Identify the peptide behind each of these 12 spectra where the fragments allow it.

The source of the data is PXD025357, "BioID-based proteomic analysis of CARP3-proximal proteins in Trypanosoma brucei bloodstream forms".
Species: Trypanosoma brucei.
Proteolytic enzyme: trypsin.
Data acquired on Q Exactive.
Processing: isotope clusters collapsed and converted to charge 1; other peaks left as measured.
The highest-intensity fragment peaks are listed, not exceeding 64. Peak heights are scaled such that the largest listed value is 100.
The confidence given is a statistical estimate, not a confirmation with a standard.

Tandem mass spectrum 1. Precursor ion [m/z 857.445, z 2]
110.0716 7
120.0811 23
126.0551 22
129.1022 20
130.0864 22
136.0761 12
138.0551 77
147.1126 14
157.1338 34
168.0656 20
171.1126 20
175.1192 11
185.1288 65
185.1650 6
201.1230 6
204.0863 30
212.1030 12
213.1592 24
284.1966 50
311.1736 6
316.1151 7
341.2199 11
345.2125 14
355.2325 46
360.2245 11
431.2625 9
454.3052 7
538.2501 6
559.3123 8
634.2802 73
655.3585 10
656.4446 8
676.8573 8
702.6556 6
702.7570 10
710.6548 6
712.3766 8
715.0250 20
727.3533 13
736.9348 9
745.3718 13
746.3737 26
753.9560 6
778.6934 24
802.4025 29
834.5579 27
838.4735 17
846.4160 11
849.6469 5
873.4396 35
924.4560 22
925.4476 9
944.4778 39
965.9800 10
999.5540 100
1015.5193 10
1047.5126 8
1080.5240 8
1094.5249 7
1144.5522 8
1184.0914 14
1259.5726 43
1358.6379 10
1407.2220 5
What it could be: {"AIVAVDEAAANEQAAAAK via the M+1 peak": 0.99}
Modifications: none; Theoretical neutral mass: 1711.8741 Da; Share of listed intensity explained: 38%; From protein: Dynein heavy chain, putative (30J2.85, Q585U4); Measured neutral mass: 1712.875 Da (M+1 peak)
Matched peaks: y1-H2O (129.1022); y1-NH3 (130.0864); y1 (147.1126); a2 (157.1338); b2 (185.1288); y2-NH3 (201.1230); b3 (284.1966); int DEA (316.1151); b4 (355.2325); y4 (360.2245); y5 (431.2625); b5 (454.3052); y6 (559.3123); y8 (802.4025); y9 (873.4396); y10 (944.4778); y11 (1015.5193); y12 (1144.5522); y13 (1259.5726); y14 (1358.6379)

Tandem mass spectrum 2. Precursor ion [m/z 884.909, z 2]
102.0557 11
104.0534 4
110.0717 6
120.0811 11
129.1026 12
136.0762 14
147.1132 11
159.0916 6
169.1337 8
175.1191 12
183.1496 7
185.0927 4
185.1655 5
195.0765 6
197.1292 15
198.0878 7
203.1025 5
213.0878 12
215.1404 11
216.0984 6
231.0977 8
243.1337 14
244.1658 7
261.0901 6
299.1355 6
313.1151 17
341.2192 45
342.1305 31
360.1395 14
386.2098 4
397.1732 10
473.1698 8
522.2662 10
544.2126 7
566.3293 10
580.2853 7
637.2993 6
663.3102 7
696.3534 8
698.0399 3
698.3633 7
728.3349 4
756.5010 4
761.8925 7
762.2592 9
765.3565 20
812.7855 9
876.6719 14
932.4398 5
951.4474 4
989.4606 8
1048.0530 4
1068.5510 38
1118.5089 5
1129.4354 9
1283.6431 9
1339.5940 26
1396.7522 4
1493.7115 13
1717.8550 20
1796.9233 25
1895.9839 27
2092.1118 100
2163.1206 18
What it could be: {"EIIMSDESVGAN[Deamidated]AFER": 0.65}
Measured neutral mass: 1767.803 Da
Matched peaks: a1 (102.0557); immonium M (104.0534); immonium F (120.0811); y1 (175.1191); a2 (215.1404); b2 (243.1337); y4 (522.2662); y5 (637.2993); y7 (765.3565); y9 (951.4474)

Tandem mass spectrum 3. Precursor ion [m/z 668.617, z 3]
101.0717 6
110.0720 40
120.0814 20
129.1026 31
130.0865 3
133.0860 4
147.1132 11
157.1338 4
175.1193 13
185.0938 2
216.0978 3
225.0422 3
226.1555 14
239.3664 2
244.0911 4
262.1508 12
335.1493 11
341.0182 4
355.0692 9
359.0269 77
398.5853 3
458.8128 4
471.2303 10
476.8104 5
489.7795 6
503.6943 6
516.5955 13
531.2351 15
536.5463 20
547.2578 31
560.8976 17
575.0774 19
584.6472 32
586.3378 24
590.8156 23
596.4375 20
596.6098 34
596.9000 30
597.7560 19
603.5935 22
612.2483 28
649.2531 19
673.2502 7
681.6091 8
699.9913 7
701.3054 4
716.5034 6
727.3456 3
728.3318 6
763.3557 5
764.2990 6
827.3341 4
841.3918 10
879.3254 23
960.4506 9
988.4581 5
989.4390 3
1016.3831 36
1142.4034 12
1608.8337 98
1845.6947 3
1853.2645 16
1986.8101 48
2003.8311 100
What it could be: {"RQADAANNFHDNDAEC[Carbamidomethyl]R": 0.98}
Modifications: carbamidomethylation on C16; Theoretical neutral mass: 2002.8300 Da; Share of listed intensity explained: 26%; From protein: Variant surface glycoprotein MITAT 1.2 (P26332); Measured neutral mass: 2002.829 Da; Peptide ends: one end was not made by the enzyme
Matched peaks: immonium Q (101.0717); immonium H (110.0720); immonium F (120.0814); y1 (175.1193); y2 (335.1493); b4 (471.2303); b7 (727.3456); y6 (764.2990); b8 (841.3918); y7 (879.3254); b9 (988.4581); y8 (1016.3831); precursor (2003.8311)

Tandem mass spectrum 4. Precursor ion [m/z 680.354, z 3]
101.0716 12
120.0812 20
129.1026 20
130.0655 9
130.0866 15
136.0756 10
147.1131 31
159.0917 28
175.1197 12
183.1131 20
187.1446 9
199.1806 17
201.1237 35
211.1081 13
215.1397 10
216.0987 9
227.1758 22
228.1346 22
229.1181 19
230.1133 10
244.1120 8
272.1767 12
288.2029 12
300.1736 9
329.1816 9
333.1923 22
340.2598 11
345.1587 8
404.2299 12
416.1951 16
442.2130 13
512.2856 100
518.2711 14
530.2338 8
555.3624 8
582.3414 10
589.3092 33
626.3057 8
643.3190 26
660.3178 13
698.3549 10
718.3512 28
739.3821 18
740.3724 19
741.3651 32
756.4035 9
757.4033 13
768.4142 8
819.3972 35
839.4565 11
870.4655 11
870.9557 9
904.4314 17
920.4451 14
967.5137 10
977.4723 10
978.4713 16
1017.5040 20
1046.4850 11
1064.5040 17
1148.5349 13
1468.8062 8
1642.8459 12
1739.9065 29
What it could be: {"EVAPC[Propionamide]GLAFIQAWHNALK": 0.85}
Modifications: propionamide on C5; Theoretical neutral mass: 2038.0459 Da; Share of listed intensity explained: 35%; From protein: U-box domain-containing protein (Tb03.25B21.20, Q57XK6); Measured neutral mass: 2038.040 Da
Matched peaks: immonium Q (101.0716); immonium F (120.0812); y1-H2O (129.1026); y1-NH3 (130.0866); y1 (147.1131); immonium W (159.0917); a2 (201.1237); b2-H2O (211.1081); b2 (229.1181); int C[Propionamide]GL (345.1587); int C[Propionamide]GLA (416.1951); int VAPC[Propionamide] (442.2130); y5 (582.3414); int PC[Propionamide]GLAF (660.3178); b7 (741.3651); y6 (768.4142); y7 (839.4565); y15 2+ (870.4655); y8 (967.5137); y13 (1468.8062); y14 (1642.8459); y15 (1739.9065)

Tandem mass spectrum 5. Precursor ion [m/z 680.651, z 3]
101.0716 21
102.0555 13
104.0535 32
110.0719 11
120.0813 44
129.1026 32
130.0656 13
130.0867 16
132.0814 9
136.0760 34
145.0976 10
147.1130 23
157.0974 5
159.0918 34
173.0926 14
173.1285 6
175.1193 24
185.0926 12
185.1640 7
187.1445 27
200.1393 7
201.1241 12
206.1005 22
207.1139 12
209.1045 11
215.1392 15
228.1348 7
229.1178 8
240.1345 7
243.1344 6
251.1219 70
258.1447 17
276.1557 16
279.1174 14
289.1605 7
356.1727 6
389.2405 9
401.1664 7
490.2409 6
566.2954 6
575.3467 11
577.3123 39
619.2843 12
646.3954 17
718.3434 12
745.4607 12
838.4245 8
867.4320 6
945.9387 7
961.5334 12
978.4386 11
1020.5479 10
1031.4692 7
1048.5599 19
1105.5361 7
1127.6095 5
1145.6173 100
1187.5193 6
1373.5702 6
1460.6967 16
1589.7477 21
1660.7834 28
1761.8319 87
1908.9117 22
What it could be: {"MFTAENEEEREVWIEK": 0.99}
Modifications: none; Theoretical neutral mass: 2038.9306 Da; Share of listed intensity explained: 50%; From protein: Rac serine-threonine kinase, putative (Tb06.4M18.630, Q584T1); Measured neutral mass: 2038.931 Da; Peptide ends: one end was not made by the enzyme
Matched peaks: immonium E (102.0555); immonium M (104.0535); immonium F (120.0813); y1-H2O (129.1026); y1-NH3 (130.0867); int TA-CO (145.0976); y1 (147.1130); immonium W (159.0918); int TA (173.0926); int EV-CO (201.1241); int IE-CO (215.1392); int EV (229.1178); int IE (243.1344); a2 (251.1219); y2-H2O (258.1447); y2 (276.1557); b2 (279.1174); y3 (389.2405); y11 (1460.6967); y12 (1589.7477); y13 (1660.7834); y14 (1761.8319); y15 (1908.9117)

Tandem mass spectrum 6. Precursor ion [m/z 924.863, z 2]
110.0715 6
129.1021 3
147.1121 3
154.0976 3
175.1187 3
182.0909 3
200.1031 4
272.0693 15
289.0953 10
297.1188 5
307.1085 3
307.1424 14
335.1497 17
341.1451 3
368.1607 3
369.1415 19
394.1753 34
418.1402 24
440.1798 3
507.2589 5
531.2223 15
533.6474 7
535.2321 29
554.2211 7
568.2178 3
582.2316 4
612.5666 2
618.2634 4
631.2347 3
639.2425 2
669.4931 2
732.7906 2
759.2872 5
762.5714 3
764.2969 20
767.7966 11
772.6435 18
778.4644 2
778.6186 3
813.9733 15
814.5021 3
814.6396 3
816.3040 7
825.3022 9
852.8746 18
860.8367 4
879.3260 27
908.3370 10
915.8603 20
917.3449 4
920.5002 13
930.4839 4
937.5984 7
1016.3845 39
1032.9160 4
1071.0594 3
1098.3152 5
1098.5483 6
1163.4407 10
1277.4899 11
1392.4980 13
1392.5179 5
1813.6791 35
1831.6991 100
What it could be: {"QADAAN[Deamidated]NFHDNDAEC[Carbamidomethyl]R": 0.99}
Modifications: deamidation on N6 and carbamidomethylation on C15; Theoretical neutral mass: 1847.7129 Da; Share of listed intensity explained: 39%; From protein: Variant surface glycoprotein MITAT 1.2 (P26332); Measured neutral mass: 1847.711 Da
Matched peaks: immonium H (110.0715); y1 (175.1187); b2-H2O (182.0909); b2 (200.1031); b3-H2O (297.1188); y2 (335.1497); b4-H2O (368.1607); b4-NH3 (369.1415); b5-NH3 (440.1798); y4 (535.2321); b6-H2O (554.2211); y9 2+ (582.2316); y10 2+ (639.2425); y13-NH3 2+ (759.2872); y6 (764.2969); y13 2+ (767.7966); b8-NH3 (816.3040); y14 2+ (825.3022); y15 2+ (860.8367); y7 (879.3260); precursor-H2O 2+ (915.8603); y8 (1016.3845); y9 (1163.4407); y10 (1277.4899); y11 (1392.5179)

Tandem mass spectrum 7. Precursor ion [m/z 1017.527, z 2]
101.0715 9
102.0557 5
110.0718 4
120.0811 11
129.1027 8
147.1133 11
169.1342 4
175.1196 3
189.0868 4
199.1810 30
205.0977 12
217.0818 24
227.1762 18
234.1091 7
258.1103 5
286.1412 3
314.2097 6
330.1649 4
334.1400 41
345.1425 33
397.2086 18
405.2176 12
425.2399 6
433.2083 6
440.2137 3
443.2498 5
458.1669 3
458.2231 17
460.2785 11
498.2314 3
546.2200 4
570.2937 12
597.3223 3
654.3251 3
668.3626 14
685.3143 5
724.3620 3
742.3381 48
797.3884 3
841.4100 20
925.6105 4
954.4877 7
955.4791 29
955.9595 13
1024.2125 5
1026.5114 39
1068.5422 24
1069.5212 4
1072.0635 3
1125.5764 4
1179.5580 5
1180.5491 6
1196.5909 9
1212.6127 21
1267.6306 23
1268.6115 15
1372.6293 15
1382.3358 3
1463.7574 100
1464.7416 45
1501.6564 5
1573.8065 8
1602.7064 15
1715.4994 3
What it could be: {"LISEQPVAQNLVGDN[Ammonia-loss]QPTK": 0.60, "LISEQPVAQNLVGDNQ[Ammonia-loss]PTK": 0.15}
Measured neutral mass: 2033.039 Da
Matched peaks, assuming the first: immonium Q (101.0715); immonium E (102.0557); y1-H2O (129.1027); y1 (147.1133); int SE-CO (189.0868); a2 (199.1810); int SE (217.0818); b2 (227.1762); int EQ (258.1103); b3 (314.2097); int ISE (330.1649); int SEQ (345.1425); b4-H2O (425.2399); b4 (443.2498); int ISEQ (458.2231); y5 (570.2937); b6 (668.3626); y6 (685.3143); y7 (742.3381); y8 (841.4100); y9 (954.4877); y10 (1068.5422); y11-NH3 (1179.5580); y11 (1196.5909); y12 (1267.6306); y14 (1463.7574); b14 (1464.7416); y15-H2O (1573.8065)

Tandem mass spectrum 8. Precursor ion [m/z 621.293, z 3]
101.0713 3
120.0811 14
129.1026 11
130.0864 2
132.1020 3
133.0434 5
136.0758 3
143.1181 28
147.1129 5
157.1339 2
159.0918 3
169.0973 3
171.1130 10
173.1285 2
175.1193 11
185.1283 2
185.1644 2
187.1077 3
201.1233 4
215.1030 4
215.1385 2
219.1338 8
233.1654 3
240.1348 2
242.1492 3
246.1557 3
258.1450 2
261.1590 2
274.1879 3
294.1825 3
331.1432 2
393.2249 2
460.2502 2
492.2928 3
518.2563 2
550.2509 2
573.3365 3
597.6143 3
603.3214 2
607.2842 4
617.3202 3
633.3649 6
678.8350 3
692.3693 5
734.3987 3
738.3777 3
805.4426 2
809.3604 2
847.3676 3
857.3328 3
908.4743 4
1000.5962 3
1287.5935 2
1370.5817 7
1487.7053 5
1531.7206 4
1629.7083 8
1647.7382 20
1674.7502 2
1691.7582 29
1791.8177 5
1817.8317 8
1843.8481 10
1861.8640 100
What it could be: unknown
Measured neutral mass: 1860.857 Da

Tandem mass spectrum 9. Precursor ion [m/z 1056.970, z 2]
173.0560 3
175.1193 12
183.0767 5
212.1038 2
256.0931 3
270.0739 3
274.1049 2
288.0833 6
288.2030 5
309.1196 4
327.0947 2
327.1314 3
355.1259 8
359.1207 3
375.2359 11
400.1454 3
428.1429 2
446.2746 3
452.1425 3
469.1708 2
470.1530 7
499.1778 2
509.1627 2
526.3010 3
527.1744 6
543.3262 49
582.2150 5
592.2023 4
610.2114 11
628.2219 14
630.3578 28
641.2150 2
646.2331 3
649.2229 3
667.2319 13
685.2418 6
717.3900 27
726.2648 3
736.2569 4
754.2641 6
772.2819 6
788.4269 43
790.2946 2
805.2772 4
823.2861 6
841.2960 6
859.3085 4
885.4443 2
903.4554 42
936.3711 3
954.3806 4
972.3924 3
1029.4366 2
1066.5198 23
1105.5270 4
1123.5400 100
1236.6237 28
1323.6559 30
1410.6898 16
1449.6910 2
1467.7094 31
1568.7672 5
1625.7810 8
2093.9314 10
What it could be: {"Q[Deamidated]AGDDGTGSSLGYDASSPASLR": 0.99}
Modifications: deamidation on Q1; Theoretical neutral mass: 2111.9243 Da; Share of listed intensity explained: 82%; From protein: Kinesin-like protein (Tb10.61.1750, Q388B7); Measured neutral mass: 2111.925 Da
Matched peaks: int GD (173.0560); y1 (175.1193); b2-H2O (183.0767); int DGT-H2O (256.0931); int DGT (274.1049); int GDD (288.0833); y2 (288.2030); b4-H2O (355.1259); int AGDD (359.1207); y3 (375.2359); y4 (446.2746); b5-H2O (470.1530); y5-NH3 (526.3010); b6-H2O (527.1744); y5 (543.3262); b7-H2O (628.2219); y6 (630.3578); b7 (646.2331); b8-H2O (685.2418); y7 (717.3900); b9-H2O (772.2819); y8 (788.4269); b10-H2O (859.3085); y9-H2O (885.4443); y9 (903.4554); b11-H2O (972.3924); y10 (1066.5198); y11-H2O (1105.5270); y11 (1123.5400); y12 (1236.6237); y13 (1323.6559); y14 (1410.6898); y15-H2O (1449.6910); y15 (1467.7094); y16 (1568.7672); y17 (1625.7810)

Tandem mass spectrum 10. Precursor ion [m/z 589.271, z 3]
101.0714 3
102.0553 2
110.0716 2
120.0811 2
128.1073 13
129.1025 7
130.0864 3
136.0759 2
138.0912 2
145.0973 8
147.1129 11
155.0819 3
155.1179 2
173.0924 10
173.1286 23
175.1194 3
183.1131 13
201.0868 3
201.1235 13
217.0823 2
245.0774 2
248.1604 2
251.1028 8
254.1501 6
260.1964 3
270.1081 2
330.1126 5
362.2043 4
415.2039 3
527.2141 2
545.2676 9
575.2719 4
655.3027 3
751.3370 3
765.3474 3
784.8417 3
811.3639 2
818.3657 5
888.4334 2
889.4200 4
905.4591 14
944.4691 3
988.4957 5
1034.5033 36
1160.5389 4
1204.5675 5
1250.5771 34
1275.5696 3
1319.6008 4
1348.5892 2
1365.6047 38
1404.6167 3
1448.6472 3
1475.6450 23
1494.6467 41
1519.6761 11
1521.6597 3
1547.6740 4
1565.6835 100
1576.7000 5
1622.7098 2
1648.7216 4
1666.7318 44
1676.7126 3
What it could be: {"VTAEDTDEGFRPTS[Formyl]GR": 0.50, "VTAEDTDEGFRPT[Formyl]SGR": 0.35}
From protein: Acetyl-CoA carboxylase, putative (Tb08.10K10.720, Q57YR7); Measured neutral mass: 1764.791 Da
Matched peaks, assuming the first: immonium E (102.0553); immonium F (120.0811); int TA-CO (145.0973); int TA-H2O (155.0819); int TA (173.0924); a2 (173.1286); y1 (175.1194); b2-H2O (183.1131); int AE (201.0868); b2 (201.1235); int DT (217.0823); int ED (245.0774); b3-H2O (254.1501); y5 (545.2676); y10 2+ (575.2719); y8-NH3 (888.4334); y8 (905.4591); y9 (1034.5033); y11 (1250.5771); y12-NH3 (1348.5892); y12 (1365.6047); y13 (1494.6467); y14-H2O (1547.6740); y14 (1565.6835); y15-H2O (1648.7216); y15 (1666.7318)

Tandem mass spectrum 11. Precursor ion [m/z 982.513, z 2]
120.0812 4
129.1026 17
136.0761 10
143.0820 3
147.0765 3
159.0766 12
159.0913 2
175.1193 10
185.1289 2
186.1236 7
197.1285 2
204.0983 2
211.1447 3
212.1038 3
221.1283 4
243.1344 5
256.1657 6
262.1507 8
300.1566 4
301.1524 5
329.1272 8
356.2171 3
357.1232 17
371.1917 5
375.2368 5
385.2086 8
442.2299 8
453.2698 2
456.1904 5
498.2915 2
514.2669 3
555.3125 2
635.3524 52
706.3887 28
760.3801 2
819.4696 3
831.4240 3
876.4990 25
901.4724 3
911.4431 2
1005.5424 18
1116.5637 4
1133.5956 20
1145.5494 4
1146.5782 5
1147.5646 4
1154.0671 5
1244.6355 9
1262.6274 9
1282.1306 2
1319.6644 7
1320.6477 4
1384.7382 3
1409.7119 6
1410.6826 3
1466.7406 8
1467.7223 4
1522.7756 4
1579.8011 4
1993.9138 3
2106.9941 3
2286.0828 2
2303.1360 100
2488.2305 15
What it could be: {"AALE[Carbamidomethyl]LFEQEGLAPYLSR": 0.70}
Measured neutral mass: 1963.011 Da
Matched peaks: immonium F (120.0812); immonium Y (136.0761); b2 (143.0820); y1 (175.1193); int AL (185.1289); b3 (256.1657); y2 (262.1507); int LE[Carbamidomethyl] (300.1566); int ALE[Carbamidomethyl] (371.1917); y3 (375.2368); b4 (442.2299); b5 (555.3125); y5 (635.3524); y6 (706.3887); y7 (819.4696); b7 (831.4240); y8 (876.4990); y9 (1005.5424); y10-NH3 (1116.5637); y10 (1133.5956); b10 (1145.5494); y11-H2O (1244.6355); y11 (1262.6274); y12 (1409.7119); y13 (1522.7756)

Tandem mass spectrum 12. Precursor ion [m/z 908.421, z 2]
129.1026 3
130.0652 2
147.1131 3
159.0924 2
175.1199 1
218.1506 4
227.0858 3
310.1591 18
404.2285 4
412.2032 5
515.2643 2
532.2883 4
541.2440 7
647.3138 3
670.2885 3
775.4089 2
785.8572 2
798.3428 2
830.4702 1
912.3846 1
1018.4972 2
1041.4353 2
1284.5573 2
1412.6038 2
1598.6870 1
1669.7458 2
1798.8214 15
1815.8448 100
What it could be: {"K[Biotin]GEEQNEKDQWAK": 0.85}
Modifications: biotinylation on K1; Theoretical neutral mass: 1814.8257 Da; Share of listed intensity explained: 79%; From protein: Sodium stibogluconate resistance protein (Tb07.27E10.660, Q57ZF5); Measured neutral mass: 1814.827 Da
Matched peaks: y1-H2O (129.1026); y1 (147.1131); immonium W (159.0924); y2 (218.1506); y3 (404.2285); b2 (412.2032); y4-NH3 (515.2643); y4 (532.2883); b3 (541.2440); y5 (647.3138); b4 (670.2885); y6 (775.4089); b5 (798.3428); b6 (912.3846); y8 (1018.4972); b7 (1041.4353); b9 (1284.5573); b10 (1412.6038); b11 (1598.6870); b12 (1669.7458); precursor (1815.8448)